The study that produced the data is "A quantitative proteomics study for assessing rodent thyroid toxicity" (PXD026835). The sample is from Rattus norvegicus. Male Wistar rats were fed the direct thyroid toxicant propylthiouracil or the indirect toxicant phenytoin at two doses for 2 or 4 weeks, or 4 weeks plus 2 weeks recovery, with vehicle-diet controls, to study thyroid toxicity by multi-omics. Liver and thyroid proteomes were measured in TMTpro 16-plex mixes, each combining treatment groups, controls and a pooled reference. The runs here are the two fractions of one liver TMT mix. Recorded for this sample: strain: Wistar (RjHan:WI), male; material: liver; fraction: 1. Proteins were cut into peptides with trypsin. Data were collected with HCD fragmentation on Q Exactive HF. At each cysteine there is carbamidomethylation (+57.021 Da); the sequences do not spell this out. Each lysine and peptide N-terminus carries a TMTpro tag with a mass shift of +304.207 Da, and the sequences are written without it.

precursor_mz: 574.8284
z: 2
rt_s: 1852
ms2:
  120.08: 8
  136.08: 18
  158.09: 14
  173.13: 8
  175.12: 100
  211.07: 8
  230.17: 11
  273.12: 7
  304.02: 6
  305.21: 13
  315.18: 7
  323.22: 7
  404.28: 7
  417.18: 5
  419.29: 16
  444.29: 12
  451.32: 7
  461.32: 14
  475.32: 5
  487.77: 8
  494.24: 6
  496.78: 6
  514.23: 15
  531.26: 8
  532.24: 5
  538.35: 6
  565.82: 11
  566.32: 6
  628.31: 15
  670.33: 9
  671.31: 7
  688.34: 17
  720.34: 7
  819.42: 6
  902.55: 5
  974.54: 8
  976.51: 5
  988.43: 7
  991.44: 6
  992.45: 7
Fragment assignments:
120.08  imm F
158.09  y1-NH3+
175.12  y1+
273.12  y2-NH3+
305.21  cleaved tag
417.18  internal PGFD
461.32  b1+
487.77  b6++
494.24  y4+
514.23  internal PPGFD
565.82  precursor-H2O++
566.32  precursor-NH3++
670.33  y6-H2O+
671.31  y6-NH3+
688.34  y6+
974.54  b6+
First choice: RPPGFDR (0.75) / something unlisted (0.25)
Neutral mass: 1147.642 Da